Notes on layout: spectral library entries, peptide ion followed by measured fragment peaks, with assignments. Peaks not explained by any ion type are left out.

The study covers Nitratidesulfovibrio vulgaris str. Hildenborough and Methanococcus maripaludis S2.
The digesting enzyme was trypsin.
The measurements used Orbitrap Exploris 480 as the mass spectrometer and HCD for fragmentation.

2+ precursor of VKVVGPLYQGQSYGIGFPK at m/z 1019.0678
120.081	12	imm. F
129.103	82	y1-H2O
147.113	11	y1
211.145	11	b2-NH3
226.156	19	y2-H2O
228.172	54	b2
244.167	100	y2
256.167	37	int. VVG
309.229	17	b3-H2O
327.241	67	b3
374.207	19	y3-NH3
384.263	20	int. KVVG
391.238	12	y3
398.314	11	a4
426.310	26	b4
448.257	41	y4
483.331	20	b5
618.365	19	y6
701.390	11	b13-H2O 2+
777.906	18	y14 2+
781.428	12	y7
806.416	17	y15 2+
855.952	11	y16 2+
967.573	12	b9-NH3
969.534	11	y18 2+
970.031	15	y18 2+ isotope
1010.545	22	prec-NH3 2+
1053.542	47	y10
1164.576	17	y11-NH3
1181.600	32	y11
1344.668	30	y12
1554.801	34	y14
1555.806	41	y14 isotope
1611.828	57	y15
1612.825	64	y15 isotope
1710.899	18	y16
1711.893	21	y16 isotope
Certainty: 99%

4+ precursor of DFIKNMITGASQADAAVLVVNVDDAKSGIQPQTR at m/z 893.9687
120.081	28	imm. F
216.099	16	int. SQ
235.108	14	a2
263.103	15	b2
346.179	14	int. MIT
501.278	29	y4
501.762	14	b9-H2O 2+
629.340	19	y5
689.350	18	b13 2+
749.366	19	b6
764.890	28	y14 2+
814.426	51	y15 2+
845.426	22	b7-NH3
862.448	32	b7
863.962	61	y16 2+
886.463	23	y8
920.502	100	y17 2+
963.498	14	b8
970.036	49	y18 2+
1005.551	46	y19 2+
1041.076	21	y20 2+
1091.552	22	b10
1098.590	46	y21 2+
1134.109	45	y22 2+
Certainty: 99%

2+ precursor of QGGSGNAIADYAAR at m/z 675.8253
101.071	8	a1
136.076	5	imm. Y
158.093	5	a2
175.120	16	y1
186.088	9	b2
243.109	6	b3
246.157	6	y2
313.115	7	b4-NH3
317.193	9	y3
480.259	38	y4
484.176	16	b6-NH3
555.219	51	b7-NH3
595.286	24	y5
666.324	96	y6
666.821	100	prec-H2O 2+
779.408	58	y7
850.446	39	y8
853.388	8	b10-H2O
964.489	16	y9
1021.510	20	y10
1108.545	12	y11
1165.569	14	y12
1222.588	13	y13
Certainty: 99%

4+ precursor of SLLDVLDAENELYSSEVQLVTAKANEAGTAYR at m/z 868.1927
101.071	24	imm. Q
102.055	36	imm. E
136.076	100	imm. Y
173.129	58	a2
175.119	24	y1
201.124	63	b2
429.233	35	b4
510.290	22	b5-H2O
528.300	31	b5
567.285	25	y5
638.331	26	y6
676.346	34	y13 2+
732.895	24	y14 2+
733.394	29	y14 2+ isotope
796.929	27	y15 2+
797.433	50	y15 2+ isotope
827.443	24	b8
846.453	40	y16 2+
846.955	49	y16 2+ isotope
952.459	46	y9
954.511	40	y18 2+
955.010	58	y18 2+ isotope
998.012	68	y19 2+
1070.556	23	b10
1079.558	62	y20 2+
1151.596	23	y11
1199.590	38	b11
1252.633	27	y12
1253.645	33	y12 isotope
Certainty: 99%

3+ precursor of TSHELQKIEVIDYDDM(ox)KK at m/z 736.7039
110.072	34	imm. H
129.103	100	y1-H2O
130.087	14	y1-NH3
147.113	36	y1
275.209	27	y2
308.136	15	b3-H2O
326.147	30	b3
422.245	21	y3
455.189	38	b4
469.261	31	b8 2+
522.242	14	y8 2+
533.782	55	b9 2+
537.273	20	y4
568.274	30	b5
583.315	51	b10 2+
652.301	20	y5
674.010	50	y16 3+
696.338	67	b6
715.373	31	prec-CH4SO 3+
730.699	18	prec-H2O 3+
751.367	17	y6-CH4SO
815.362	49	y6
824.426	25	b7
866.394	34	y7-CH4SO
930.391	96	y7
941.980	21	y15 2+
979.483	29	y8-CH4SO
1043.477	71	y8
1066.555	20	b9
1078.543	13	y9-CH4SO
1142.545	33	y9
1165.634	15	b10
1207.594	16	y10-CH4SO
1271.588	33	y10
Certainty: 99%